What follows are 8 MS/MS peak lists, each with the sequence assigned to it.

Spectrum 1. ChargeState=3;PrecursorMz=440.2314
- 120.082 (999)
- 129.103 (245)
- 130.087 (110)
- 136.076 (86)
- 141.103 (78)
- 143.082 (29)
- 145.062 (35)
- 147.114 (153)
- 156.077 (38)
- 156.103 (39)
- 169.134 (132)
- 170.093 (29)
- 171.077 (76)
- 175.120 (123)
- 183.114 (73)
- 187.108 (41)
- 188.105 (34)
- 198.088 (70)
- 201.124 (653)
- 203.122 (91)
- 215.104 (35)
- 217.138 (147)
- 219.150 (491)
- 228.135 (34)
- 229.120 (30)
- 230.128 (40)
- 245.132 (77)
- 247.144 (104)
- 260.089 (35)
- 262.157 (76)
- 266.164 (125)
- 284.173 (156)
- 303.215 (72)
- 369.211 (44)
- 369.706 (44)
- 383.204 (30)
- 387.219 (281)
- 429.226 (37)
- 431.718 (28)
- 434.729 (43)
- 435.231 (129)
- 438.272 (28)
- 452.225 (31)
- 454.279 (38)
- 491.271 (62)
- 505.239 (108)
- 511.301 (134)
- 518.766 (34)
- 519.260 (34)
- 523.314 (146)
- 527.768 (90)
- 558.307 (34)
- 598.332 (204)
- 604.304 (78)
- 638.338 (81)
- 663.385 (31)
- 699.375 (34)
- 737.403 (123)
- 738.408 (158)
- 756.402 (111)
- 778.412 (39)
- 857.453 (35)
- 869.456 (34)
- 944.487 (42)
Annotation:
* 120.082 = imm. F
* 219.150 = a_2
* 129.103 = y_1-18
* 598.332 = y_6
* 284.173 = y_2
* 147.114 = y_1
* 511.301 = y_5
* 266.164 = y_2-18
* 756.402 = y_8
* 130.087 = y_1-17
* 247.144 = b_2
* 527.768 = y_11-18^2
* 944.487 = y_10
* 454.279 = y_4
* 429.226 = y_9^2
* 857.453 = y_9
* 228.135 = int. GGI
* 699.375 = y_7
What it could be:
1. FVQSTGTSGGIHK (prob. 0.99)

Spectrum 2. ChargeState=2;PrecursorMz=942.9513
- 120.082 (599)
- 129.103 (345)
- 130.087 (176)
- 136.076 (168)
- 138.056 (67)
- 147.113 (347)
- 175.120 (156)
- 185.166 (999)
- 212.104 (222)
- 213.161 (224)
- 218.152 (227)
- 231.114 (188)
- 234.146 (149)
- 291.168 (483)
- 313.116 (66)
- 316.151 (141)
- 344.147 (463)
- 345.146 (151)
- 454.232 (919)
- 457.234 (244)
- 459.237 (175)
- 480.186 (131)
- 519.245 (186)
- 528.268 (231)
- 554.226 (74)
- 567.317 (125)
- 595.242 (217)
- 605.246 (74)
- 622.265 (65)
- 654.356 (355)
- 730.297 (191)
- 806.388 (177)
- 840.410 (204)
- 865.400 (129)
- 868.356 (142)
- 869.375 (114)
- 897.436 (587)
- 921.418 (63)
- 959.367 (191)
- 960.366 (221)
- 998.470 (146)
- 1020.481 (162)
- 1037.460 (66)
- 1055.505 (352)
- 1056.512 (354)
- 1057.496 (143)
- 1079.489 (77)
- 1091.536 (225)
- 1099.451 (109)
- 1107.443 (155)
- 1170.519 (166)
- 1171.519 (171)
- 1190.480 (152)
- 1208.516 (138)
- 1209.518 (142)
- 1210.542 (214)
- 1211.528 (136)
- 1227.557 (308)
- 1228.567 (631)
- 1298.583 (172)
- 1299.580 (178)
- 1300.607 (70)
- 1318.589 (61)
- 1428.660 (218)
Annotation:
* 1228.567 = y_12
* 344.147 = b_3
* 147.113 = y_1
* 129.103 = y_1-18
* 457.234 = b_4
* 528.268 = b_5
* 218.152 = y_2
* 1091.536 = y_11
* 1428.660 = y_14
* 519.245 = y_5
* 806.388 = y_8
* 130.087 = y_1-17
* 1020.481 = y_10
* 316.151 = a_3
* 865.400 = b_8
* 1079.489 = b_10
* 921.418 = y_9
What it could be:
1. (ac)-SDVIAEHAVDTSVEGDAK (prob. 0.99)

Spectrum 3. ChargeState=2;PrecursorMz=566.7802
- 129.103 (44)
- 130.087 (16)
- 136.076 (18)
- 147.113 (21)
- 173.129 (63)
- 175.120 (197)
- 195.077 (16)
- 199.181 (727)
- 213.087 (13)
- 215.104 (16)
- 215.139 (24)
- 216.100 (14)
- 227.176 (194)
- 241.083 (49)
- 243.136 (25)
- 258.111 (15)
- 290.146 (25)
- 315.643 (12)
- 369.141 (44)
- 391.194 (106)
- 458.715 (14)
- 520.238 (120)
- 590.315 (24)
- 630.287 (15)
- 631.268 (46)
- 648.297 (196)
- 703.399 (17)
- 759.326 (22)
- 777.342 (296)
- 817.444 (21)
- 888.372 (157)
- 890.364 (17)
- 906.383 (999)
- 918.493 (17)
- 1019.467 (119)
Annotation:
* 906.383 = y_7
* 199.181 = a_2
* 777.342 = y_6
* 175.120 = y_1
* 648.297 = y_5
* 227.176 = b_2
* 888.372 = y_7-18
* 520.238 = y_4
* 1019.467 = y_8
* 391.194 = y_3
* 631.268 = y_5-17
* 290.146 = y_2
* 243.136 = int. IE
* 215.139 = int. IE-28
* 759.326 = y_6-18
* 258.111 = int. EQ
* 630.287 = y_5-18
* 315.643 = y_5-18^2
What it could be:
1. LIEEQETDR (prob. 0.99)

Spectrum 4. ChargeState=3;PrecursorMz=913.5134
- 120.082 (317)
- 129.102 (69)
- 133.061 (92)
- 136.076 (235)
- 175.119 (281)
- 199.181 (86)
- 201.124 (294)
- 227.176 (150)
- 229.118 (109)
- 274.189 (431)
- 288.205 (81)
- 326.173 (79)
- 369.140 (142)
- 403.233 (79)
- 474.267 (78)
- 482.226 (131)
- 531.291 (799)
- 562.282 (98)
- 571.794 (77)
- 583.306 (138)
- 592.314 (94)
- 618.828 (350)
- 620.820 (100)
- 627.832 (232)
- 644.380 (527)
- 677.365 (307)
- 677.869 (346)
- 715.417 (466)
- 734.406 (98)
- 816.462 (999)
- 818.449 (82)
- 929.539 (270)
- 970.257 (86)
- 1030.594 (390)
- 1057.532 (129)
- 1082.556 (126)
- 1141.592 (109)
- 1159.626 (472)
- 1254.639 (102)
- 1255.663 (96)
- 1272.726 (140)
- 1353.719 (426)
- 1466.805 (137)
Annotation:
* 816.462 = y_8
* 531.291 = y_5
* 644.380 = y_6
* 1159.626 = y_11
* 715.417 = y_7
* 274.189 = y_2
* 1353.719 = b_13
* 1030.594 = y_10
* 618.828 = b_12-18^2
* 677.869 = b_13^2 isotope
* 677.365 = b_13^2
* 201.124 = int. SL
* 175.119 = y_1
* 929.539 = y_9
* 627.832 = b_12^2
* 227.176 = int. LI
* 1272.726 = y_12
* 583.306 = b_11-18^2
* 1466.805 = b_14
* 1082.556 = b_10
* 229.118 = int. EV
* 1254.639 = b_12
* 592.314 = b_11^2
* 199.181 = int. LI-28
* 403.233 = y_3
* 474.267 = y_4
What it could be:
1. ITGSLHMTIQTAVLIETLTALGAEVR (prob. 0.99)

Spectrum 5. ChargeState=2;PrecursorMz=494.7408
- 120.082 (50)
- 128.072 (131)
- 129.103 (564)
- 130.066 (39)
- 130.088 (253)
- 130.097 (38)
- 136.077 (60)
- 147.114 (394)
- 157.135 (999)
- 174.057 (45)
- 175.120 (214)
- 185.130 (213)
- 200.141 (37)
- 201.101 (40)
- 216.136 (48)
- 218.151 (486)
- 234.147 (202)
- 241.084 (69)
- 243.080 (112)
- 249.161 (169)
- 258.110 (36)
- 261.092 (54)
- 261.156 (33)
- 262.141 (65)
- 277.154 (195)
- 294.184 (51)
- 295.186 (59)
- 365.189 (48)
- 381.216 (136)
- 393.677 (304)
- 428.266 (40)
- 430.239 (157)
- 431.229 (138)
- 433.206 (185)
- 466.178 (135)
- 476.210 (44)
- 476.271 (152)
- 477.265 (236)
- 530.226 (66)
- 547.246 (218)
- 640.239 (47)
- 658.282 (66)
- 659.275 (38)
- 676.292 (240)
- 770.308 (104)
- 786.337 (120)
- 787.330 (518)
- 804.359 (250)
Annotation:
* 157.135 = a_2
* 129.103 = y_1-18
* 787.330 = y_7-17
* 147.114 = y_1
* 393.677 = y_7-18^2
* 130.088 = y_1-17
* 804.359 = y_7
* 676.292 = y_6
* 547.246 = y_5
* 185.130 = b_2
* 433.206 = y_4
* 786.337 = y_7-18
* 530.226 = y_5-17
* 658.282 = y_6-18
* 262.141 = y_2
* 659.275 = y_6-17
* 258.110 = int. QE
What it could be:
1. AIQENGNDK (prob. 0.99)

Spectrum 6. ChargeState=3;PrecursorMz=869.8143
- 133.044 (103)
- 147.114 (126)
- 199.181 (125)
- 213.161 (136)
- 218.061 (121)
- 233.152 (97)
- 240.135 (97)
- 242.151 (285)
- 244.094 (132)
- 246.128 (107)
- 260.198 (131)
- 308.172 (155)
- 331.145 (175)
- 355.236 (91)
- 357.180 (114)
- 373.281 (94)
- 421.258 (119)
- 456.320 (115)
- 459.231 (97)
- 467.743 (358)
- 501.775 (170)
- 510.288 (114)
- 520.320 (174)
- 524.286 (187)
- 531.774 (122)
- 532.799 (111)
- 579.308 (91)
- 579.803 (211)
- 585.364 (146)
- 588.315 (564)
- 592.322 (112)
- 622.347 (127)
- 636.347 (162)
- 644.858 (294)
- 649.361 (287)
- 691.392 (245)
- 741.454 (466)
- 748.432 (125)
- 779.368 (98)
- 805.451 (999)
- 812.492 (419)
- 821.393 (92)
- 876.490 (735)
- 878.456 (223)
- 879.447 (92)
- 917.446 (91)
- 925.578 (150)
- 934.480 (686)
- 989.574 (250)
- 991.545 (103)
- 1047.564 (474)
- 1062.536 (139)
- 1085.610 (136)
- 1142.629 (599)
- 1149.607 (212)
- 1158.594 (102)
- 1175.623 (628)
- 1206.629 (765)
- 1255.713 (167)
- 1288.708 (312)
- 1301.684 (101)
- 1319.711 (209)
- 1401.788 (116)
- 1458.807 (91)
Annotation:
* 805.451 = y_7
* 1206.629 = y_11
* 876.490 = y_8
* 934.480 = b_9
* 1175.623 = b_11
* 1142.629 = y_11-64
* 588.315 = b_11^2
* 1047.564 = b_10
* 741.454 = y_7-64
* 812.492 = y_8-64
* 467.743 = b_9^2
* 1288.708 = b_12
* 644.858 = b_12^2
* 649.361 = y_5
* 242.151 = int. LQ
* 989.574 = y_9
* 691.392 = b_7
* 1149.607 = y_10
* 579.803 = b_11-17^2
* 1319.711 = y_12
* 524.286 = b_10^2
* 331.145 = int. LGC(cam)
* 520.320 = y_4
* 1255.713 = y_12-64
* 636.347 = b_12-17^2
* 308.172 = b_3
* 925.578 = y_9-64
* 585.364 = y_5-64
* 1085.610 = y_10-64
* 244.094 = int. NE
* 260.198 = y_2
* 147.114 = y_1
* 748.432 = y_6
* 218.061 = int. GC(cam)
* 421.258 = b_4
* 1401.788 = b_13
* 456.320 = y_4-64
* 357.180 = int. NEL
* 592.322 = b_6
* 133.044 = imm. C(cam)
* 1158.594 = b_11-17
* 459.231 = b_9-17^2
* 373.281 = y_3
* 579.308 = b_11-18^2
* 917.446 = b_9-17
* 355.236 = int. LQL
* 1458.807 = b_14
What it could be:
1. IGHLGNVNELQLLGC(cam)LAGVEM(ox)ILK (prob. 0.90)

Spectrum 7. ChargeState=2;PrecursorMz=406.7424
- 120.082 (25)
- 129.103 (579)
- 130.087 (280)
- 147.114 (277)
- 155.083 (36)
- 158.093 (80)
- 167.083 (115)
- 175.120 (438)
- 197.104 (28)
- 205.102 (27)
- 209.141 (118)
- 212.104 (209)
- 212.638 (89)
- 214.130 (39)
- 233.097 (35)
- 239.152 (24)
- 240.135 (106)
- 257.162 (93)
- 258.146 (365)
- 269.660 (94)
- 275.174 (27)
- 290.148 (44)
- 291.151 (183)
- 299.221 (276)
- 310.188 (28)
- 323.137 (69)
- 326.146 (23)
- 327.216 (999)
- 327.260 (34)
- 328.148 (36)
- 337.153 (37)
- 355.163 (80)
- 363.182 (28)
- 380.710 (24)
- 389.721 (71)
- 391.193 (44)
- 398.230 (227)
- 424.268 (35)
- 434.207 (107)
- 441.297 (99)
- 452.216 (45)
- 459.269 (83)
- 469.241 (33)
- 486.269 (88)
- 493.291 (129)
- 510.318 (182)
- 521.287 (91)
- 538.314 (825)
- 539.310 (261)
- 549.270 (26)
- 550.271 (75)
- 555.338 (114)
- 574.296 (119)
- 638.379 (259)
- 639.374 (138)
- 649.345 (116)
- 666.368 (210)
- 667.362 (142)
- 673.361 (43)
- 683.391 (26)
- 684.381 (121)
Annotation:
* 327.216 = b_3
* 538.314 = b_5
* 129.103 = y_1-18
* 258.146 = y_2-17
* 130.087 = y_1-17
* 147.114 = y_1
* 299.221 = a_3
* 638.379 = a_6
* 398.230 = precursor-17^2
* 666.368 = b_6
* 212.104 = int. PN
* 510.318 = a_5
* 649.345 = b_6-17
* 269.660 = b_5^2
* 257.162 = y_2-18
* 521.287 = b_5-17
* 212.638 = b_4^2
* 486.269 = y_4
* 214.130 = b_2
* 424.268 = b_4
* 469.241 = y_4-17
* 197.104 = b_2-17
* 310.188 = b_3-17
* 275.174 = y_2
What it could be:
1. RGLPNQK (prob. 0.98)

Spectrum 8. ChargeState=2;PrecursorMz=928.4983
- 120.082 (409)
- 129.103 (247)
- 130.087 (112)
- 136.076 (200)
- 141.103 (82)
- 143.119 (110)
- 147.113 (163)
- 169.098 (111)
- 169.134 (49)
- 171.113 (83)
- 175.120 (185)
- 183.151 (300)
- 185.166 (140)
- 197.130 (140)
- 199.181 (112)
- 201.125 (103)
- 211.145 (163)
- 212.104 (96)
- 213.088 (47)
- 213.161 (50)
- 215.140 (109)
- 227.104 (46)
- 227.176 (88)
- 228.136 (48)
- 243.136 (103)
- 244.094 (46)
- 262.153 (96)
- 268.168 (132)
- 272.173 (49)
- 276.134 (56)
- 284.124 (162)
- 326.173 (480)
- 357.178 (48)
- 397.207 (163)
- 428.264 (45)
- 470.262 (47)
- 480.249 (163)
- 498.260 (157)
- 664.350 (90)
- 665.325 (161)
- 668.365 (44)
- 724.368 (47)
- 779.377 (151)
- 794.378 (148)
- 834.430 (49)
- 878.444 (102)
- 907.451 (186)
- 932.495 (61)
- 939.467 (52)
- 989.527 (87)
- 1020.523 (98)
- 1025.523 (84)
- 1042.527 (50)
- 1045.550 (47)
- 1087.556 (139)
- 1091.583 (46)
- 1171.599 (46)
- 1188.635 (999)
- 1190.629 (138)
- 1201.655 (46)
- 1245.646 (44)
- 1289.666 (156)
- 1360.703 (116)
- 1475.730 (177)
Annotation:
* 1188.635 = y_10
* 326.173 = int. PLD
* 120.082 = imm. F
* 129.103 = y_1-18
* 907.451 = y_7
* 1475.730 = y_13
* 397.207 = int. PLDA
* 147.113 = y_1
* 665.325 = y_5
* 498.260 = int. PLDAT
* 1289.666 = y_11
* 794.378 = y_6
* 268.168 = b_3
* 1360.703 = y_12
* 130.087 = y_1-17
* 143.119 = a_2
* 1020.523 = y_8
* 171.113 = b_2
* 834.430 = y_15-18^2
* 357.178 = int. LEN
* 470.262 = int. LLEN
* 1091.583 = y_9
* 1171.599 = y_10-17
* 668.365 = b_7
What it could be:
1. GLPLDATPALLENEFQK (prob. 0.99)

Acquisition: The sample was taken from Arabidopsis thaliana. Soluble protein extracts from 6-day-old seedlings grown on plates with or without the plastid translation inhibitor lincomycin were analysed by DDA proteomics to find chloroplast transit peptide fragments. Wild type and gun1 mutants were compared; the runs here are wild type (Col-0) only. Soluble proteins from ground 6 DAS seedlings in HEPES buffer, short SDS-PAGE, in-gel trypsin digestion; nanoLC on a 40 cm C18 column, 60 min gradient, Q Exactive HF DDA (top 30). Proteolytic enzyme: trypsin.